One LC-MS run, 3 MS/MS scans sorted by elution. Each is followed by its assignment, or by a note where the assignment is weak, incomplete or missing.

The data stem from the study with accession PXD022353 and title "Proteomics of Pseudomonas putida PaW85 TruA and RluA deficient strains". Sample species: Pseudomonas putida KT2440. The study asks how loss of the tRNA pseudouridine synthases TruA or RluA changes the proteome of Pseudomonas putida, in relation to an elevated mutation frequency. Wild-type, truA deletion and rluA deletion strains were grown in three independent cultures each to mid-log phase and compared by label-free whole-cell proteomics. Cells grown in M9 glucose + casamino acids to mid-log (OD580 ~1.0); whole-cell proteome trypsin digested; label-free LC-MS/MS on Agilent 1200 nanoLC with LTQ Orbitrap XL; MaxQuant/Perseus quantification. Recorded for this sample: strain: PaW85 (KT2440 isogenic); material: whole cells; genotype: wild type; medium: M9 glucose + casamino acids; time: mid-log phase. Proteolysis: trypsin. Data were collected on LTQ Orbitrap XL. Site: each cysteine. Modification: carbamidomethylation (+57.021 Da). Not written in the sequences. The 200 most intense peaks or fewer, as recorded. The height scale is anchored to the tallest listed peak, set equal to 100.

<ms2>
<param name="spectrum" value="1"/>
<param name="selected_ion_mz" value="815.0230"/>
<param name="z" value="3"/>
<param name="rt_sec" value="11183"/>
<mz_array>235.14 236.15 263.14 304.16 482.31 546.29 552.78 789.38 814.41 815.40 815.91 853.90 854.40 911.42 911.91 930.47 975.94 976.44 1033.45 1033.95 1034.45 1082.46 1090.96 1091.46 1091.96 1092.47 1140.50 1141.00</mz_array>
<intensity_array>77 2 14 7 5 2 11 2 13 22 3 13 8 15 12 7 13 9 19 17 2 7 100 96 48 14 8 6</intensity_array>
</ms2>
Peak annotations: 304.16 is y2 +ER, 546.29 is y4 +LE, 552.78 is y9^2, 789.38 is y13^2, 853.90 is y14^2 +E, 911.42 is y15^2 +D, 975.94 is y16^2 +E, 1033.45 is y17^2 +D, 1090.96 is y18^2 +D, 1140.50 is y19^2 +V, 263.14 is b2 +YV, 1082.46 is y18-NH3^2, 235.14 is a2, 236.15 is a2 iso1, 854.40 is y14^2 iso1, 911.91 is y15^2 iso1, 976.44 is y16^2 iso1, 1033.95 is y17^2 iso1, 1034.45 is y17^2 iso2, 1091.46 is y18^2 iso1, 1091.96 is y18^2 iso2, 1092.47 is y18^2 iso3, 1141.00 is y19^2 iso1
Top candidate: YVDDEDEQMVDSLRSDLEER, 90% / YVDDEDEQLVDSMRSDLEER, 10%
Another sequence also explains some of the peaks.
PTMs: none | Molecular formula: C99H155N27O43S | Backbone bonds with an ion: 10 of 19 | Precursor neutral mass: 2442.047 Da

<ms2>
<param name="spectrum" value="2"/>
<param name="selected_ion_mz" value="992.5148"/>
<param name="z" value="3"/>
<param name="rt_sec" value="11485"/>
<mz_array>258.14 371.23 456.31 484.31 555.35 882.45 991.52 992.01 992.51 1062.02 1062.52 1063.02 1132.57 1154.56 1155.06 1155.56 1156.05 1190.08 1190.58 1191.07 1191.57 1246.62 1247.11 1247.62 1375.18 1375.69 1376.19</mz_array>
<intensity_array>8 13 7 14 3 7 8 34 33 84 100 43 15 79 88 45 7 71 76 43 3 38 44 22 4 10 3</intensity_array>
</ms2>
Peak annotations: 882.45 is y16^2, 1062.02 is y19^2 +PFD, 1154.56 is y21^2 +GQ, 1190.08 is y22^2 +A, 1246.62 is y23^2 +L, 1375.18 is y26^2 +SGL, 371.23 is b4, 484.31 is b5 +L, 258.14 is LSG internal, 1062.52 is y19^2 iso1, 1063.02 is y19^2 iso2, 1155.06 is y21^2 iso1, 1155.56 is y21^2 iso2, 1156.05 is y21^2 iso3, 1190.58 is y22^2 iso1, 1191.07 is y22^2 iso2, 1191.57 is y22^2 iso3, 1247.11 is y23^2 iso1, 1247.62 is y23^2 iso2, 1375.69 is y26^2 iso1, 1376.19 is y26^2 iso2
Top candidate: LLSGLLAGQPFDVTMTGDASLSKRPMNR, 90%
PTMs: none | Molecular formula: C128H215N37O40S2 | Backbone bonds with an ion: 7 of 27 | Precursor neutral mass: 2974.523 Da

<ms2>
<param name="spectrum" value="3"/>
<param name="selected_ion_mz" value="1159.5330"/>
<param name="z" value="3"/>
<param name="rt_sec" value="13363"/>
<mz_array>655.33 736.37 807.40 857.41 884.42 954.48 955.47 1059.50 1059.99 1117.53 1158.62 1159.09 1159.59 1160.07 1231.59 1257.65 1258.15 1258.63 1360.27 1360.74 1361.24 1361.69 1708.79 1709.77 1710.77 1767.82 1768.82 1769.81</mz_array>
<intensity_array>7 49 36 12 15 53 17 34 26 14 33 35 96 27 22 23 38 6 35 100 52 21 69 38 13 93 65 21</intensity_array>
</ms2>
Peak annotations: nothing assigned
Top candidate: unidentified
Precursor neutral mass: 3475.577 Da